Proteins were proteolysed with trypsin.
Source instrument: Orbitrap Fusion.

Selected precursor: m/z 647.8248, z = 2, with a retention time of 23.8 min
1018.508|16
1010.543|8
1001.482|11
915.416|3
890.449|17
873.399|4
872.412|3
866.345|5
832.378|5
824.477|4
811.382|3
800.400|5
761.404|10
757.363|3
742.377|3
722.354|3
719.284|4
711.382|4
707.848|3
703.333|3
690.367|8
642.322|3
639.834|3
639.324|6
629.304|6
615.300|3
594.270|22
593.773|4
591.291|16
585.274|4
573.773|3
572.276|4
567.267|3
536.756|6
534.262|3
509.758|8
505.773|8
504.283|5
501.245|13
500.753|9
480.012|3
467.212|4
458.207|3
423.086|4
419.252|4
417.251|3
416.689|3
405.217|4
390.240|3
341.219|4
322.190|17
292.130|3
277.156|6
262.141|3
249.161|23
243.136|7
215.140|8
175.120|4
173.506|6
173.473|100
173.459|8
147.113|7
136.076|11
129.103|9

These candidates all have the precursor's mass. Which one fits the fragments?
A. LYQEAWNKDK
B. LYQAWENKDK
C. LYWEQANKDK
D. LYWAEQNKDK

LYQEAWNKDK, candidate A. Series b and y, matched ions: 13 for A, 10 for B, 8 for C and 9 for D.

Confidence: firm
Ions assigned: y1 147.113, y2 262.141, y3 390.240, y4 504.283, y5 690.367, y6 761.404, y7 890.449, y8 1018.508, y8++ 509.758, y9++ 591.291, b2 277.156, b3 405.217, b4 534.262, y1-H2O 129.103, y8-NH3 1001.482, y8-H2O++ 500.753, y8-NH3++ 501.245, a2 249.161, prec-NH3++ 639.324, immonium Y 136.076